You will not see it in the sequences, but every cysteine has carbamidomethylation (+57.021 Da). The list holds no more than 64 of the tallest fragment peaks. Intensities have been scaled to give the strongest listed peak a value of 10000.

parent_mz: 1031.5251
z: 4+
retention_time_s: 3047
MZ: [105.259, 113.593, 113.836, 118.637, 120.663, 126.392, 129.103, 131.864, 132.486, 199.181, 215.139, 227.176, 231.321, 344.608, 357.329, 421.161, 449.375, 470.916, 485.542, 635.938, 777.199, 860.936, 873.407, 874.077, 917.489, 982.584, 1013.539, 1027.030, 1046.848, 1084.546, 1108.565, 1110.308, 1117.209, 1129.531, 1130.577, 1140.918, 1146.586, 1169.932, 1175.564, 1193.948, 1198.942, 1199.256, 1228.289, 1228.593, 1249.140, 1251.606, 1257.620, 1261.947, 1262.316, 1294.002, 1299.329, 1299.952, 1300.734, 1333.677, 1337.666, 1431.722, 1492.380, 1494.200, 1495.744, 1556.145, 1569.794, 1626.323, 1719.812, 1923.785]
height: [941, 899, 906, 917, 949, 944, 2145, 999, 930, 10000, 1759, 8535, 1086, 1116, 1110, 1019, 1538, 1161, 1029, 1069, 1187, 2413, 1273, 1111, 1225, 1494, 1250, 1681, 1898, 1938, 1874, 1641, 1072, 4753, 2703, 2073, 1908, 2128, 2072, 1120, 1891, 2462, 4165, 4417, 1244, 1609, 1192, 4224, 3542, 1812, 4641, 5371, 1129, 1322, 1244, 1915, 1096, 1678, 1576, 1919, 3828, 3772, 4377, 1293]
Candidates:
#1 LILTSSASVIFEGVDIKN(+0.98)GTEDLPYAMKPIDYYTETK, probability 60%
#2 LILTSSASVIFEGVDIKNGTEDLPYAMKPIDYYTETK at M+1, probability 25%
The 1 Da shift has two readings: isotope or deamidation.
Protein's organism: Homo sapiens
Annotation (top candidate): 1129.531 (y_9); 1257.620 (y_10 +K); 1719.812 (y_14); 1175.564 (y_20++); 1046.848 (y_27+++); 1084.546 (y_28+++ +I); 1199.256 (y_32+++); 1261.947 (y_34+++ +TS); 227.176 (b_2 +LI); 129.103 (y_1-H2O); 1300.734 (b_13-H2O); 199.181 (a_2); 1027.030 (precursor-H2O++++)

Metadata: The sample was taken from Homo sapiens. Peptides were generated by digestion with trypsin. The data were collected using HCD fragmentation.